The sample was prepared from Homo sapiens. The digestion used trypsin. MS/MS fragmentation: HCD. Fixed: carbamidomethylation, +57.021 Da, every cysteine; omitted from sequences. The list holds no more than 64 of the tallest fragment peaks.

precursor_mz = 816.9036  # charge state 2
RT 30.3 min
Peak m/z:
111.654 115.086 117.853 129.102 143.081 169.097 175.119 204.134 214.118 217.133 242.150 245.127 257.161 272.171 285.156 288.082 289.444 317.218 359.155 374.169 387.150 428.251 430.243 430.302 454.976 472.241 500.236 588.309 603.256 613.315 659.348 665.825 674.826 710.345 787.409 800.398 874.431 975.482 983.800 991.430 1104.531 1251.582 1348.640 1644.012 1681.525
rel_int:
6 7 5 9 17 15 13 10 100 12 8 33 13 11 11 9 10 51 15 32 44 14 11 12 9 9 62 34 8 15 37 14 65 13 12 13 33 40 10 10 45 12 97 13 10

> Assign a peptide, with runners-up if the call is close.
AAAAPFQ[Deamidated]TSQASASAPR
P(correct): 99%
Close rivals: none close

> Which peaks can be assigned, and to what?
175.119: y1+, 272.171: y2+, 430.243: y4+, 588.309: y6+, 659.348: y7+, 787.409: y8+, 874.431: y9+, 975.482: y10+, 1104.531: y11+, 1251.582: y12+, 1348.640: y13+, 674.826: y13++, 710.345: y14++, 143.081: b2+, 214.118: b3+, 285.156: b4+, 665.825: y13-H2O++, 115.086: a2+, 257.161: a4+, 169.097: internal AP, 217.133: internal PF-CO, 245.127: internal PF, 374.169: internal PFQ[Deamidated]

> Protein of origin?
E1A-binding protein p400 (EP400, Q96L91), residues 1519 to 1535.

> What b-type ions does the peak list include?
b2, b3 and b4.